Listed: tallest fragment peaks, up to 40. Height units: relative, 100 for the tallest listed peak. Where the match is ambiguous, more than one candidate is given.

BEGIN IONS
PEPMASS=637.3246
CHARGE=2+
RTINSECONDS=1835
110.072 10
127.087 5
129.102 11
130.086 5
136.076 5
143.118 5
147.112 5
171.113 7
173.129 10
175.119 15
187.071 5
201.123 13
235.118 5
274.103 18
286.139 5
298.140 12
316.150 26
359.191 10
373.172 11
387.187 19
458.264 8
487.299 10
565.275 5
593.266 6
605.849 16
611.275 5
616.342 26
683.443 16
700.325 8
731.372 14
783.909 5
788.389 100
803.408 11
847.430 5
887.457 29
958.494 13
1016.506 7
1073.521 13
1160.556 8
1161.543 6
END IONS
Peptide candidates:
* LSDAVADALQDR (0.99)
Modified residues: none
Monoisotopic mass: 1272.6310 Da
Precursor mass error: +2.9 ppm
Bond coverage: 6 of 11
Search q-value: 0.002
From protein: Amino acid adenylation protein (VL15_09735, A0A0J5X5F8)
Precursor neutral mass: 1272.635 Da
Stretches of unproven order: A6-D11
Peak labels: internal AV-CO (143.12) | internal AV (171.11) | a2 (173.13) | y1 (175.12) | internal DA (187.07) | b2 (201.12) | internal SDA (274.10) | internal DAV (286.14) | b3-H2O (298.14) | b3 (316.15) | a4 (359.19) | internal SDAV (373.17) | b4 (387.19) | y6-NH3 (700.33) | y7 (788.39) | y8 (887.46) | y9 (958.49) | y10 (1073.52) | y11 (1160.56)

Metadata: The sample originates from Burkholderia sp. H5.7(2011). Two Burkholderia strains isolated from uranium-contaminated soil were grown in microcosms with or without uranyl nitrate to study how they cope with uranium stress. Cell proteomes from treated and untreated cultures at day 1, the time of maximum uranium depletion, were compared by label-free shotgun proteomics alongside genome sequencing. The sample: strain: SRS-46; genome: SAMN08567954; material: cells; treatment: uranyl nitrate; dose: 1000 µM uranium; time: 1 day; medium: 4 M medium with 0.04% yeast extract. Proteolytic enzyme: trypsin. The instrument in this experiment was Q Exactive.